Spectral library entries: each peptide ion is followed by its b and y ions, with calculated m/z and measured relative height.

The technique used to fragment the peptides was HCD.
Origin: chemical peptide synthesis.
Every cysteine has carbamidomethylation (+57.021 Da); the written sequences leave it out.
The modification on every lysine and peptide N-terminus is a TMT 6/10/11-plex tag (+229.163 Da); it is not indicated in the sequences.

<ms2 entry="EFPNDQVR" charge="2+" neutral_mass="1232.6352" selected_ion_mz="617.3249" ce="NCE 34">
<moz>175.119 274.187 359.213 364.688 402.246 506.281 517.273 631.316 717.377 728.369 832.404 875.437 960.462 1059.531</moz>
<I>0.530 0.050 0.550 0.020 1.000 0.580 0.030 0.020 0.120 0.310 0.600 0.270 0.190 0.090</I>
<ann>"y1" "y2" "b1" "y6^2" "y3" "b2" "y4" "y5" "b4" "y6" "b5" "y7" "b6" "b7"</ann>
</ms2>

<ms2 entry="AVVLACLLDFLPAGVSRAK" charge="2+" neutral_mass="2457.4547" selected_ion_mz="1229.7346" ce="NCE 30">
<moz>301.207 376.276 400.276 447.313 499.344 612.428 637.893 683.465 690.446 843.496 846.536 956.580 1014.626 1030.100 1069.664 1079.635 1127.710 1184.691 1274.778 1331.760 1389.805 1444.844 1502.889 1615.973 1776.004 1847.041 1960.125</moz>
<I>0.270 0.150 0.390 0.100 0.570 0.510 0.200 0.430 0.130 0.290 0.070 0.310 0.980 0.140 0.330 0.110 0.220 1.000 0.950 0.230 0.350 0.340 0.200 0.120 0.160 0.140 0.090</I>
<ann>"b1" "y1" "b2" "y2" "b3" "b4" "y10^2" "b5" "y4" "b6" "y6" "b7" "y8" "y17^2" "b8" "y18^2" "y9" "b9" "y10" "b10" "y11" "b11" "y12" "y13" "y14" "y15" "y16"</ann>
</ms2>

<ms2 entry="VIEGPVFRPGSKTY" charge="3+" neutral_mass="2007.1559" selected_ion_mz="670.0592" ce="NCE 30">
<moz>182.081 283.129 329.239 441.250 442.323 519.301 564.342 571.365 592.835 628.387 640.387 641.379 690.896 719.406 727.419 783.927 784.440 824.508 840.470 881.493 971.576 1283.731</moz>
<I>0.030 0.020 0.690 0.340 0.280 0.040 0.720 0.600 0.050 0.390 0.030 0.030 0.090 1.000 0.040 0.240 0.270 0.230 0.490 0.540 0.050 0.010</I>
<ann>"y1" "y2" "b1" "y6^2" "b2" "y7^2" "b8^2" "b3" "y8^2" "b4" "y3" "b10^2" "y10^2" "y11^2" "y4" "y12^2" "y5" "b6" "y13^2" "y6" "b7" "y9"</ann>
</ms2>

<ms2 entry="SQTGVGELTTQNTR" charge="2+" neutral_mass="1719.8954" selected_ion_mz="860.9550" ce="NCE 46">
<moz>175.119 276.167 317.202 390.210 445.261 546.308 603.330 619.316 702.398 720.363 759.420 833.448 888.462 962.490 1001.547 1019.512 1102.594 1118.580 1175.601 1276.649</moz>
<I>0.840 0.250 0.970 0.150 0.680 0.400 1.000 0.140 0.430 0.090 0.470 0.150 0.630 0.020 0.090 0.080 0.030 0.020 0.060 0.030</I>
<ann>"y1" "y2" "b1" "y3" "b2" "b3" "b4" "y5" "b5" "y6" "b6" "y7" "b7" "y8" "b8" "y9" "b9" "y10" "y11" "y12"</ann>
</ms2>

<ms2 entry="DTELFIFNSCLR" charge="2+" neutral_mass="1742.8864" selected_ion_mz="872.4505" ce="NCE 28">
<moz>175.119 288.203 345.197 446.245 448.234 535.266 575.287 649.309 688.371 796.377 835.440 909.461 948.524 1056.530 1095.592 1169.614 1209.635 1296.667 1298.656 1399.704 1456.698 1569.782</moz>
<I>0.540 0.110 0.930 0.290 0.080 0.110 1.000 0.260 0.720 0.610 0.950 0.440 0.800 0.540 0.280 0.450 0.160 0.050 0.130 0.340 0.060 0.080</I>
<ann>"y1" "y2" "b1" "b2" "y3" "y4" "b3" "y5" "b4" "y6" "b5" "y7" "b6" "y8" "b7" "y9" "b8" "b9" "y10" "y11" "b10" "b11"</ann>
</ms2>

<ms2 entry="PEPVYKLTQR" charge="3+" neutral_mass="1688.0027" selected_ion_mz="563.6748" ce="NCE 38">
<moz>175.119 303.178 404.225 437.787 456.266 517.309 519.319 553.318 568.853 586.858 617.379 643.400 652.387 681.901 693.924 757.953 815.450 1037.630 1233.752 1362.794</moz>
<I>0.490 0.050 0.070 0.020 0.570 0.070 0.080 0.070 0.020 0.490 1.000 0.270 0.150 0.070 0.190 0.350 0.020 0.040 0.100 0.030</I>
<ann>"y1" "y2" "y3" "y5^2" "b2" "y4" "y6^2" "b3" "y7^2" "b6^2" "y8^2" "b7^2" "b4" "y9^2" "b8^2" "b9^2" "b5" "y6" "y8" "y9"</ann>
</ms2>

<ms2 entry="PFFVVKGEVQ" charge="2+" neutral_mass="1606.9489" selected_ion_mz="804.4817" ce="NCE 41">
<moz>147.076 246.145 474.291 588.881 621.360 681.913 720.428 731.447 789.467 819.497 888.535 987.604 1134.672</moz>
<I>0.080 0.200 0.630 0.220 1.000 0.890 0.890 0.120 0.390 0.500 0.290 0.120 0.160</I>
<ann>"y1" "y2" "b2" "b6^2" "b3" "b8^2" "b4" "b9^2" "y5" "b5" "y6" "y7" "y8"</ann>
</ms2>

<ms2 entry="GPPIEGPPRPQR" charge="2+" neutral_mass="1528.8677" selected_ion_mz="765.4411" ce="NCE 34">
<moz>175.119 287.192 303.178 384.244 400.230 404.233 481.297 565.830 573.823 594.381 622.349 653.384 678.385 723.424 750.437 780.445 807.458 877.498 936.501 974.551 1049.585 1130.652 1146.638 1243.691</moz>
<I>0.500 1.000 0.020 0.320 0.400 0.120 0.030 0.150 0.110 0.330 0.260 0.020 0.070 0.640 0.070 0.470 0.430 0.070 0.060 0.040 0.020 0.090 0.080 0.090</I>
<ann>"y1" "b1" "y2" "b2" "y3" "y7^2" "b3" "b9^2" "y10^2" "b4" "y11^2" "y5" "b11^2" "b5" "y6" "b6" "y7" "b7" "y8" "b8" "y9" "b9" "y10" "y11"</ann>
</ms2>

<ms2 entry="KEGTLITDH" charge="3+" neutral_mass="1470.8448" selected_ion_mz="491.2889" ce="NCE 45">
<moz>156.077 271.104 294.218 358.739 372.151 387.250 437.774 494.316 550.858 587.428 658.895 773.492 874.540 987.624</moz>
<I>1.000 0.150 0.030 0.090 0.050 0.140 0.680 0.330 0.060 0.030 0.030 0.020 0.060 0.020</I>
<ann>"y1" "y2" "b1^2" "b2^2" "y3" "b3^2" "b4^2" "b5^2" "b6^2" "b1" "b8^2" "b3" "b4" "b5"</ann>
</ms2>

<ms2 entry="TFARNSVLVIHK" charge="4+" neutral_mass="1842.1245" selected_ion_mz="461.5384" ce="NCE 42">
<moz>257.171 313.713 331.218 353.216 376.276 410.237 453.753 478.286 503.288 513.335 559.830 609.364 626.419 906.500 1005.568 1118.652</moz>
<I>0.430 0.030 0.210 0.070 1.000 0.070 0.440 0.240 0.580 0.550 0.670 0.150 0.090 0.030 0.070 0.060</I>
<ann>"y2^2" "y3^2" "b1" "b4^2" "y1" "b5^2" "b6^2" "b2" "b7^2" "y2" "b8^2" "b9^2" "y3" "b6" "b7" "b8"</ann>
</ms2>

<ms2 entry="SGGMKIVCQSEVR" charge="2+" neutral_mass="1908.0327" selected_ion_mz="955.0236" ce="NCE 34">
<moz>175.119 274.187 317.202 374.224 403.230 431.245 490.262 516.817 562.286 566.352 618.321 674.384 710.396 739.905 753.912 768.415 778.351 796.926 818.434 867.968 919.544 990.504 1032.628 1131.696 1635.860 1734.928</moz>
<I>0.800 1.000 0.230 0.120 0.050 0.140 0.110 0.060 0.070 0.110 0.100 0.080 0.120 0.090 0.090 0.080 0.170 0.240 0.380 0.270 0.240 0.150 0.160 0.130 0.090 0.100</I>
<ann>"y1" "y2" "b1" "b2" "y3" "b3" "y4" "b6^2" "b4" "b7^2" "y5" "y9^2" "b9^2" "y10^2" "b10^2" "y11^2" "y6" "y12^2" "b11^2" "b12^2" "b5" "y8" "b6" "b7" "b11" "b12"</ann>
</ms2>

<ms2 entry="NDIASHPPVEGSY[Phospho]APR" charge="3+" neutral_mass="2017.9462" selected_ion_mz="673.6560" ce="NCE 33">
<moz>175.119 272.172 434.230 459.240 482.756 528.232 572.324 576.758 580.817 643.361 730.292 730.393 780.864 859.335 867.452 874.398 958.403 1055.456 1152.509</moz>
<I>0.010 0.010 0.120 0.050 0.030 0.100 0.030 1.000 0.030 0.060 0.030 0.150 0.010 0.030 0.160 0.010 0.020 0.090 0.050</I>
<ann>"y1" "y2" "b6^2" "b2" "b7^2" "y9^2" "b3" "y10^2" "b9^2" "b4" "y6" "b5" "y14^2" "y7" "b6" "b14^2" "y8" "y9" "y10"</ann>
</ms2>

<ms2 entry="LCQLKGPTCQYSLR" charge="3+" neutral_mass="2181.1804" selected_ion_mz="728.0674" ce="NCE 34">
<moz>175.119 343.254 551.346 579.857 719.887 822.952 920.474 1081.510</moz>
<I>1.000 0.333 1.000 0.667 0.667 0.333 0.333 0.333</I>
<ann>"y1" "b1" "b5^2" "b6^2" "y10^2" "b10^2" "y13^2" "y9"</ann>
</ms2>